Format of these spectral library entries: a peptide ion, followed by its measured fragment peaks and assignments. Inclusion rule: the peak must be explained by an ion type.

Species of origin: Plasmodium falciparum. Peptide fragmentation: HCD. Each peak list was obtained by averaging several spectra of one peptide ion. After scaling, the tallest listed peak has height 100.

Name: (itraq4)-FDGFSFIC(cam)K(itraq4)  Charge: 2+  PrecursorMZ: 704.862
133.044 7 Imm-C(cam)
145.108 51 tag ion
264.183 7 a1
291.216 100 y1
292.179 13 b1
407.207 19 b2
451.247 55 y2
464.225 8 b3
564.332 20 y3
583.302 17 a4
611.297 14 b4
680.320 11 b5-H2O
698.329 11 b5
711.401 12 y4
798.434 20 y5
817.404 7 a6
827.384 13 b6-H2O
845.397 7 b6
1002.525 18 y7
1117.550 12 y8
Confidence in the match: secure

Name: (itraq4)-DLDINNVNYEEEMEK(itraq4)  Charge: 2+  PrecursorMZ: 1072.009
136.076 5 Imm-Y
145.109 9 tag ion
214.119 2 NV internal
228.135 2 IN internal
229.094 3 NN internal
241.082 1 EE-H2O internal
259.093 3 EE internal
260.136 24 b1
278.114 2 NY internal
291.215 33 y1
328.162 2 NNV internal
345.226 4 a2
402.247 8 y2-H2O
407.157 2 NYE internal
420.258 13 y2
470.237 1 b3-H2O
488.248 100 b3
551.299 18 y3
573.339 5 a4
601.333 15 b4
662.330 5 y4-H2O
680.343 10 y4
687.381 1 a5
715.375 12 b5
791.376 3 y5-H2O
801.425 3 a6
809.385 9 y5
812.394 3 b6-NH3
829.419 15 b6
910.475 1 b7-H2O
911.464 1 b7-NH3
920.414 3 y6-H2O
928.487 6 b7
938.429 6 y6
1025.505 1 b8-NH3
1042.529 2 b8
1101.490 5 y7
1198.506 3 y8-NH3
1215.533 7 y8
1314.605 3 y9
1428.645 2 y10
1542.690 2 y11
Confidence in the match: secure

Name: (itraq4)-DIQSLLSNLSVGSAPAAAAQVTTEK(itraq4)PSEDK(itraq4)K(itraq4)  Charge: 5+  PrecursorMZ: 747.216
141.102 38 AP-CO internal
143.081 9 AA internal
145.109 19 tag ion
169.098 58 AP internal
183.113 12 SL-H2O internal
200.103 9 AQ internal
201.124 13 SL internal
202.083 14 SN internal
240.135 59 APA internal
260.136 17 b1
282.209 10 y2++
291.216 60 y1
297.156 22 LSN-H2O internal
311.172 35 APAA internal
315.167 15 LSN internal
373.221 17 b2
382.209 16 PAAAA internal
402.248 9 EK(itraq4) internal
501.280 65 b3
510.268 18 PAAAAQ internal
563.412 89 y2
570.301 76 b4-H2O
588.312 78 b4
604.344 8 TTEK(itraq4) internal
632.388 23 y7++
673.403 13 a5
678.442 8 y3
683.386 100 b5-H2O
701.399 65 b5
735.084 33 y17+++
797.955 47 y10++
814.481 52 b6
847.490 33 y11++
883.503 21 b7-H2O
901.515 16 b7
902.513 17 y12-H2O++
911.523 20 y12++
947.037 35 y13++
982.559 28 y14++
991.569 46 y6
997.544 11 b8-H2O
1018.075 22 y15++
1053.590 13 y16++
1102.121 22 y17++
Confidence in the match: secure

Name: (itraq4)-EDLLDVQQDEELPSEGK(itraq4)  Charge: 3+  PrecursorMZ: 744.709
101.071 11 Imm-Q
102.055 12 Imm-E
145.109 22 tag ion
157.098 7 PS-CO internal
183.150 15 LP-CO internal
185.093 9 PS internal
211.145 13 LP internal
217.083 7 SE internal
228.135 9 VQ internal
241.083 7 EE-H2O internal
244.094 11 QD internal
245.078 10 DE internal
259.094 8 EE internal
291.216 51 y1
331.187 15 y5++
348.237 33 y2
389.181 18 b2
477.281 14 y3
502.265 29 b3
564.314 25 y4
661.367 100 y5
730.377 84 b5
774.452 11 y6
829.447 28 b6
957.505 14 b7
Confidence in the match: secure

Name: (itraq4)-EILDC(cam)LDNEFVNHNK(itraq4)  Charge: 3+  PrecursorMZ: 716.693
102.055 21 Imm-E
110.072 40 Imm-H
133.044 12 Imm-C(cam)
145.109 42 tag ion
201.124 10 LD-CO internal
216.099 12 NE-CO internal
229.120 10 LD internal
230.079 13 DN internal
244.094 17 NE internal
246.158 12 a1
271.664 16 y3++
274.153 29 b1
291.217 92 y1
328.685 10 y4++
387.238 28 b2
388.235 18 y2-NH3
405.260 100 y2
500.324 22 b3
542.320 19 y3
615.351 42 b4
639.338 13 y4-NH3
656.364 37 y4
755.435 15 y5
775.383 24 b5
902.505 13 y6
1003.493 18 b7
1246.583 10 b9
Confidence in the match: secure

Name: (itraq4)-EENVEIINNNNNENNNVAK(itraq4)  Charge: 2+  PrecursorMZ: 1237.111
145.108 20 tag ion
229.094 24 NN internal
244.093 6 EN internal
274.153 19 b1
291.215 62 y1
362.252 34 y2
403.195 15 b2
517.239 61 b3
575.363 18 y4
745.350 100 b5
858.434 42 b6
971.516 10 b7
Confidence in the match: secure